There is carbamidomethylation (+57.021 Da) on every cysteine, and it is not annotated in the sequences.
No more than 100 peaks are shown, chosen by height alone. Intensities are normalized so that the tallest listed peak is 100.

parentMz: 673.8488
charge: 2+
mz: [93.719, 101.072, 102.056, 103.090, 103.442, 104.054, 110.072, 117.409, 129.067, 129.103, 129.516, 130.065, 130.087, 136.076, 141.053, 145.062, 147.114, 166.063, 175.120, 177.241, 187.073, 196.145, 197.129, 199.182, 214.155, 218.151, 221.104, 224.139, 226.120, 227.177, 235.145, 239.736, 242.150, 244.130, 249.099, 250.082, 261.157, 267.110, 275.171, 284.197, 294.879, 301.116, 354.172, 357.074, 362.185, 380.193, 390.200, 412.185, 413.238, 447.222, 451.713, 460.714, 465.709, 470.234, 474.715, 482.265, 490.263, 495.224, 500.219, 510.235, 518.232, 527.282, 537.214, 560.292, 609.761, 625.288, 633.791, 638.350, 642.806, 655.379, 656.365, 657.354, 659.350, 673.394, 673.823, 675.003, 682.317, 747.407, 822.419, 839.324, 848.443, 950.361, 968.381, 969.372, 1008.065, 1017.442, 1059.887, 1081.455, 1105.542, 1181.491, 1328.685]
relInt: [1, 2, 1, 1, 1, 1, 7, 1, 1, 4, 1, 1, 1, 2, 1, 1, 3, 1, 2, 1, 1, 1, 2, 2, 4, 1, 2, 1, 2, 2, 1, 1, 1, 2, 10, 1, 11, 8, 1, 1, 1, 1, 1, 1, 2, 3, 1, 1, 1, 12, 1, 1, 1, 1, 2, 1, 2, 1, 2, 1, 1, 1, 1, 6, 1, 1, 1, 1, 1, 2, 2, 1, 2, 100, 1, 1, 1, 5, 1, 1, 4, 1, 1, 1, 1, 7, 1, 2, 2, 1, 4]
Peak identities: y1 (147.114) | y2 (218.151) | y3 (275.171) | y5 (490.263) | y8 (747.407) | y9 (848.443) | y11 (1105.542) | b2 (242.150) | y1-H2O (129.103) | y1-NH3 (130.087) | b2-H2O (224.139) | b3-NH3 (354.172) | a1 (101.072) | a2 (214.155) | immonium E (102.056)
What it could be:
  QIEQTGSISQGAK: 0.99
Formula: C55H95N17O22 | Theoretical neutral mass: 1345.6838 Da | Precursor mass error: -0.5 ppm | Bonds covered: 7 of 12 | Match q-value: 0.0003 | Neutral mass: 1345.683 Da | Order taken from the database: Q1-I2, E3-Q4, G6-I8, S9-Q10

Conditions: Sample source (organism): Enterobacter cloacae. Experimental condition: strain: ATCC 23355; material: cell lysate; extract: streptavidin enrichment of click-labelled proteins. The protein sample was treated with trypsin for digestion. Instrument | Q Exactive Plus. Peaks come from MaxQuant's processed lists, in which most multiply charged fragments are given as 1+.